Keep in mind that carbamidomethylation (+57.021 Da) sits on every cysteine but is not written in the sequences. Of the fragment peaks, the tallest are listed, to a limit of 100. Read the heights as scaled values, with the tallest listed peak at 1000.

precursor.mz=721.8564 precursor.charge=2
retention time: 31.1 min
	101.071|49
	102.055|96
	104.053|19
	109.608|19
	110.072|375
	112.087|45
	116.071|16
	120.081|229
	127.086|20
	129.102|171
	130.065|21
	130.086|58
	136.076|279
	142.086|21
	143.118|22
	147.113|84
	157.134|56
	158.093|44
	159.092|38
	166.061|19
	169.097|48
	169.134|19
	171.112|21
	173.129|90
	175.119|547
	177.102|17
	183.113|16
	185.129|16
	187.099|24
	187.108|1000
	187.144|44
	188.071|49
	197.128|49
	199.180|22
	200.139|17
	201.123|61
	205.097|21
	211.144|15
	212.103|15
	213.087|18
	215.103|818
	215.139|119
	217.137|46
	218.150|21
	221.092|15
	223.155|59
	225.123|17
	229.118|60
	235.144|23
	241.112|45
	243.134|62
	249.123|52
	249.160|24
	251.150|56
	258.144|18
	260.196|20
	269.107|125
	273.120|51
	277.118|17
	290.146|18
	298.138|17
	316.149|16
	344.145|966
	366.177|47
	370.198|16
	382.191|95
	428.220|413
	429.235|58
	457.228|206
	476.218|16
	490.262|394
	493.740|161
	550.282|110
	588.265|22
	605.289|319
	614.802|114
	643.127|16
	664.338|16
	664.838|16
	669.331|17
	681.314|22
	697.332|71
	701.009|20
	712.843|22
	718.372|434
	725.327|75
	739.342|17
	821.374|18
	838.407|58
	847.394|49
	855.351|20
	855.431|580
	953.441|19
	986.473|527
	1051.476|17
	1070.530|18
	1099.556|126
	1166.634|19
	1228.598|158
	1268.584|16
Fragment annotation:
175.12 y_1
290.15 y_2
490.26 y_4
605.29 y_5
718.37 y_6
855.43 y_7
428.22 y_7++
986.47 y_8
493.74 y_8++
1099.56 y_9
550.28 y_9++
1228.60 y_10
614.80 y_10++
664.34 y_11++
215.10 b_2
344.15 b_3
457.23 b_4
588.27 b_5
725.33 b_6
838.41 b_7
953.44 b_8
1268.58 b_11
158.09 y_1-NH3
273.12 y_2-NH3
187.11 a_2
316.15 a_3
429.24 a_4
697.33 a_6
712.84 parent-H2O++
173.13 int(SL-CO)
183.11 int(SL-H2O)
201.12 int(SL)
215.14 int(EI-CO)
223.16 int(HL-CO)
225.12 int(EI-H2O)
229.12 int(VE)
241.11 int(MH-CO)
243.13 int(EI)
251.15 int(HL)
269.11 int(MH)
366.18 int(HLD)
382.19 int(IMH)
102.06 immonium E
104.05 immonium M
110.07 immonium H
112.09 immonium R-NH3
664.84 y_11++ M+1
Proposed peptides:
1) DVEIMHLDSLDR: very likely
Molecular formula: C60H99N17O22S; Share of listed intensity explained: 81%; Bonds covered: 10 of 11; Organism: Acetivibrio thermocellus; Observed mass: 1441.698 Da

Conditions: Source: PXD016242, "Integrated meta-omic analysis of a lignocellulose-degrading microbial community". Recorded for this sample: organism: SEM1b microbial consortium (Ruminiclostridium thermocellum, Coprothermobacter proteolyticus, Methanothermobacter thermautotrophicus and others); material: cells from culture; medium: spruce cellulose medium; time: 13 h. Proteins were digested with trypsin. Peptides were fragmented with HCD and the spectra were recorded on Q Exactive.